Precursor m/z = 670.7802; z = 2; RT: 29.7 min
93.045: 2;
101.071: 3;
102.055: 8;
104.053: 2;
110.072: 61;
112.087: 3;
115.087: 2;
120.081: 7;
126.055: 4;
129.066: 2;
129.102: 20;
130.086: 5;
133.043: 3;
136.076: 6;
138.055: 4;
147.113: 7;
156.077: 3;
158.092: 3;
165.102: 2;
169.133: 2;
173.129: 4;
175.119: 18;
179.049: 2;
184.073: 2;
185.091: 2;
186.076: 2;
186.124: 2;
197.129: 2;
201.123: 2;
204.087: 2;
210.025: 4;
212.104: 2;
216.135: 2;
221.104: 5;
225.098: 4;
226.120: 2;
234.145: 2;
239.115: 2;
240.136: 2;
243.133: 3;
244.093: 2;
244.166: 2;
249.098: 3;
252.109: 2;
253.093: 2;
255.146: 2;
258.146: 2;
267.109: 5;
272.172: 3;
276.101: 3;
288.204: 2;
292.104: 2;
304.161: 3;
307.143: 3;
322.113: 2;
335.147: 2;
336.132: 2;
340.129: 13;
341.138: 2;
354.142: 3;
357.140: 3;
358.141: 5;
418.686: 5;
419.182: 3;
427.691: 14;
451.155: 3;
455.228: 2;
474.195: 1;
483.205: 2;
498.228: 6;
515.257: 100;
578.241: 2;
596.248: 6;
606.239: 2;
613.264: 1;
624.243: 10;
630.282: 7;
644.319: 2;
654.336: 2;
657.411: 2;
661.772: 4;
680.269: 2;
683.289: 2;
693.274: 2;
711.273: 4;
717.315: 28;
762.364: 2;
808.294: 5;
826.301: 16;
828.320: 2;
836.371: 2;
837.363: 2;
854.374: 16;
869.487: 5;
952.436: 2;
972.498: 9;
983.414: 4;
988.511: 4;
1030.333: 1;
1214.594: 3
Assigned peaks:
imm(E)	102.06
imm(H)	110.07
imm(R-17)	112.09
y1-17	158.09
y1	175.12
int. PN	212.10
int. HS	225.10
int. EH-28	239.12
int. LE	243.13
int. NE	244.09
int. EH-18	249.10
int. EH	267.11
y2	304.16
int. EHS-18	336.13
b3-18	340.13
int. EHS	354.14
b3	358.14
y7-18^2	418.69
y7^2	427.69
y8-18^2	483.21
y4-17	498.23
y4	515.26
a5	596.25
b5-18	606.24
b5	624.24
y5	630.28
prec-18^2	661.77
b6	711.27
y6	717.32
b7-18	808.29
b7	826.30
y7-18	836.37
y7	854.37
y8	983.41
Call: C[Pyro-carbamidomethyl]TLEHSDPNER
Est. probability: 70%
Other candidates: something else 30%

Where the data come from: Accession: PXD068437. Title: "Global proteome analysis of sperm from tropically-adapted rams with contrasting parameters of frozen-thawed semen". Sample species: Ovis aries. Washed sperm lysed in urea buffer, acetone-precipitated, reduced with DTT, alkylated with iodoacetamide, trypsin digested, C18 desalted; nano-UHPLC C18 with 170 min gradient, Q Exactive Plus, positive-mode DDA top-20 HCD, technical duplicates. Conditions of this sample: strain: hair sheep. Proteins were proteolysed with trypsin. The mass spectrometer was Q Exactive Plus.